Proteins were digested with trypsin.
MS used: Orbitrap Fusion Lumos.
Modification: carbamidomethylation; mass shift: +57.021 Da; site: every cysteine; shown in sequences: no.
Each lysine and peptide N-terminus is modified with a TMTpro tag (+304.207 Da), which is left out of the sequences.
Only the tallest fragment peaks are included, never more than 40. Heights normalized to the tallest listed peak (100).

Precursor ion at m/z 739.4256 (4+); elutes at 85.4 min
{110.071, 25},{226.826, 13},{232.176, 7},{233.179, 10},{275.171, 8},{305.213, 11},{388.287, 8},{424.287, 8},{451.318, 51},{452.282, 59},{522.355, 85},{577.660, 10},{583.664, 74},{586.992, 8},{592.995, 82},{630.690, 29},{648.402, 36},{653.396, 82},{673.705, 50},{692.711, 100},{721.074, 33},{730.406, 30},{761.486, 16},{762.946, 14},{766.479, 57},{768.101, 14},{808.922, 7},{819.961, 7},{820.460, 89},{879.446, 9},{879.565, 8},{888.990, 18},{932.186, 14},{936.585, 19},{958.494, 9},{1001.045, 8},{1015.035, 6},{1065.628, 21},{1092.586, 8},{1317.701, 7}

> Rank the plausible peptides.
{"FPVISEDKDHIEGILMAK": 0.99}

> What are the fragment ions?
110.071	immonium H
305.213	intact tag
424.287	a1
451.318	y1
452.282	b1
522.355	y2
592.995	b10³⁺
630.690	b11³⁺
648.402	b3
653.396	y3
673.705	b12³⁺
692.711	b13³⁺
730.406	b14³⁺
761.486	b4
762.946	b8²⁺
766.479	y4
768.101	b15³⁺
820.460	b9²⁺
879.565	y5
888.990	b10²⁺
936.585	y6
1001.045	b12-H2O²⁺
1065.628	y7
1092.586	b7

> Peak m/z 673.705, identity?
At m/z 673.705: b12³⁺, corresponding to the first 12 residues (FPVISEDKDHIE), charge 3+.

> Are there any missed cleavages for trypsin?
Yes: after K8 (1 in all).

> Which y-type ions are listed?
y1, y2, y3, y4, y5, y6 and y7.